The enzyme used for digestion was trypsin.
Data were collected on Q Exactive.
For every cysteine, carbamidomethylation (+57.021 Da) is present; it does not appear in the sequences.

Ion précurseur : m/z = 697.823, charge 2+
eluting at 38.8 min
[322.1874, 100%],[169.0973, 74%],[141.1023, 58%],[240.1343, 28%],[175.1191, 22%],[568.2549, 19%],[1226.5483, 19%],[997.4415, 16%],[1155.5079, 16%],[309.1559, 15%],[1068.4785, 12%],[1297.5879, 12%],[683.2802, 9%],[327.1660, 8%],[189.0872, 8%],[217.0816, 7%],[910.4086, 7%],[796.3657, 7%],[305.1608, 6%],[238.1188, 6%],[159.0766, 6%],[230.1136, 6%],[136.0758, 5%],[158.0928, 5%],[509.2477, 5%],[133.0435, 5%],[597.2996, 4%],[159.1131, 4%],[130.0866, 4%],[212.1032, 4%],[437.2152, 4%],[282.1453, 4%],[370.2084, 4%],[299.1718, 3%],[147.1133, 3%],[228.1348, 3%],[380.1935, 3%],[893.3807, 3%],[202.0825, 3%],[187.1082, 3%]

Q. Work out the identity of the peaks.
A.
y2: 322.19
b2: 169.10
a2: 141.10
b3: 240.13
y1: 175.12
y4: 568.25
y11: 1226.55
y8: 997.44
y10: 1155.51
b4-H2O: 309.16
y9: 1068.48
y12: 1297.59
y5: 683.28
b4: 327.17
y7: 910.41
y6: 796.37
y2-NH3: 305.16
int AS: 159.08
int AAS: 230.11
y1-NH3: 158.09
int AAS-H2O: 212.10
y3: 437.22
a4: 299.17
int NL: 228.13
b5-H2O: 380.19
y7-NH3: 893.38
int SN: 202.08

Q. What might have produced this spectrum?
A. PAASASNLDMDFR, 0.99